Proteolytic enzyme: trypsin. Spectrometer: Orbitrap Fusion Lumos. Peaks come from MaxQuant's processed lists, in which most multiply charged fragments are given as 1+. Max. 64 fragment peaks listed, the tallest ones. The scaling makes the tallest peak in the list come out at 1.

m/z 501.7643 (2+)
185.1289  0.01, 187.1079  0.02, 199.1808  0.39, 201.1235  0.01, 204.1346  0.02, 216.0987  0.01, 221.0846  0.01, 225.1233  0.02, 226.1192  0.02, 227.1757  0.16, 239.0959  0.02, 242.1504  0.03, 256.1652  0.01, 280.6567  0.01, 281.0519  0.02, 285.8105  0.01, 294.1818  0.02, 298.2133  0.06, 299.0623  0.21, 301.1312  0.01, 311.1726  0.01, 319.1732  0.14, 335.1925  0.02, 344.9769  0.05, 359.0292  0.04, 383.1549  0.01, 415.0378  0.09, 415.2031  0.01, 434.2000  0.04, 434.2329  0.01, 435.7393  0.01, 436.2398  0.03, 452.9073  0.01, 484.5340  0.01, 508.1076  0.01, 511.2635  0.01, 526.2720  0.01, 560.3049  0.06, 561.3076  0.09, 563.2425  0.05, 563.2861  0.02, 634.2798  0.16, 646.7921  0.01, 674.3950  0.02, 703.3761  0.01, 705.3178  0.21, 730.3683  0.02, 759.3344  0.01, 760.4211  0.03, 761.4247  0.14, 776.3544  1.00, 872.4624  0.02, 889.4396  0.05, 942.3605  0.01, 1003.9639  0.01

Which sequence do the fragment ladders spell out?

The precursor, m/z 501.7643 with charge state 2+, has neutral mass 1001.514 Da.

y ions read from the C-terminal end; the starting point is water plus a proton (19.018):
y? 319.1732: +300.1554 = a gap, left open
y? 434.2000: +115.0268 = D
y? 563.2425: +129.0425 = E
y? 634.2798: +71.0373 = A
y? 705.3178: +71.0380 = A
y? 776.3544: +71.0366 = A
y? 889.4396: +113.0852 = L/I
Delta mass, final y ion to intact peptide (MH+): 113.08 = L/I

The b-ion series, read from the N-terminus, with a start of 1.007 (one proton):
b2 227.1757: +226.1684 = perhaps L/I + L/I
b3 298.2133: +71.0376 = A

That gives LLAAAED[gap 300.1554]; these steps do not settle the rest. L = Leu or Ile.

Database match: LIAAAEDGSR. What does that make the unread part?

- GSR: calculated 300.155, observed 300.1554
Peptide mass: 1001.514 Da (calculated).

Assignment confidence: secure
Peak labels:
185.1289  internal-IA
199.1808  a2
227.1757  b2
256.1652  internal-IAA
298.2133  b3
319.1732  y3
434.2000  y4
563.2425  y5
634.2798  y6
705.3178  y7
759.3344  y8-NH3
776.3544  y8
889.4396  y9